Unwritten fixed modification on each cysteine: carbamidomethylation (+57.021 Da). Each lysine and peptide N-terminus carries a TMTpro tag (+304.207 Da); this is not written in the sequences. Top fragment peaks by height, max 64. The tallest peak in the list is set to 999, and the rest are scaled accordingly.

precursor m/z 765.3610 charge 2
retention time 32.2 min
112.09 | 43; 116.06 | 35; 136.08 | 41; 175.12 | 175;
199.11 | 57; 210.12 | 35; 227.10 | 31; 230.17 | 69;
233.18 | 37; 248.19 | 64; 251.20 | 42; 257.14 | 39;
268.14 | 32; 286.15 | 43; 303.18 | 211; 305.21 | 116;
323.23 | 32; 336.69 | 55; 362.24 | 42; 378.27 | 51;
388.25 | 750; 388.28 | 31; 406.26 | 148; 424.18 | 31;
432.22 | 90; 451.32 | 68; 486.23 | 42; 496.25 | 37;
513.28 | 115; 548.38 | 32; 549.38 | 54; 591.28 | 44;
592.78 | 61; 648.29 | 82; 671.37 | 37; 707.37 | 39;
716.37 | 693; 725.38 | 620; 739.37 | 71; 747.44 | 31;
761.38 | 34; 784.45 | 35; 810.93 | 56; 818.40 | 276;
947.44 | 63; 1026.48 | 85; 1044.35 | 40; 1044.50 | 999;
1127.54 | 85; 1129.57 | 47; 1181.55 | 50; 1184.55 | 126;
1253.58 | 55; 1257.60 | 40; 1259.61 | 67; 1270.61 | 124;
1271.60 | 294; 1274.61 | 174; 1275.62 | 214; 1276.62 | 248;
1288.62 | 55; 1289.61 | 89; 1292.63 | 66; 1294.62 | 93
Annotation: 175.12 [y1 +R]; 303.18 [y2 +Q]; 432.22 [y3 +E]; 648.29 [y5 +SE]; 761.38 [y6 +I]; 818.40 [y7 +G]; 947.44 [y8 +E]; 1044.50 [y9 +P]; 486.23 [b1 +T[Phospho]]; 286.15 [y2-17]; 1026.48 [y9-18]; 671.37 [b4-98]; 784.45 [b5-98]; 1129.57 [b8-98]; 716.37 [p-98(2+)]; 112.09 [Imm-R-17]; 305.21 [tag ion]
Proposed peptide: T[Phospho]PEGISEEQR
Posterior probability: 99%
Elemental formula: C54[13C]7H102N15[15N]2O26P
Monoisotopic mass: 1528.7095 Da
Bond coverage: 8 of 9
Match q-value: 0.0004
Source protein: Pleckstrin homology-like domain family B member 2 (PHLDB2, Q86SQ0)
Taxon: Homo sapiens

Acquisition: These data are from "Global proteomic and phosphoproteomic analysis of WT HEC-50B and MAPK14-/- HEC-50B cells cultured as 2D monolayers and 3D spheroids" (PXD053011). The specimen is from Homo sapiens. Sample conditions: strain: HEC-50B; material: cells; time: 12 days culture; extract: phosphopeptides (Fe-NTA enrichment); mixed conditions: wild type and MAPK14 knockout, 2D monolayer and 3D spheroid; fraction: 2. The proteins underwent trypsin digestion. Note that the data were acquired on Orbitrap Exploris 480 with HCD fragmentation.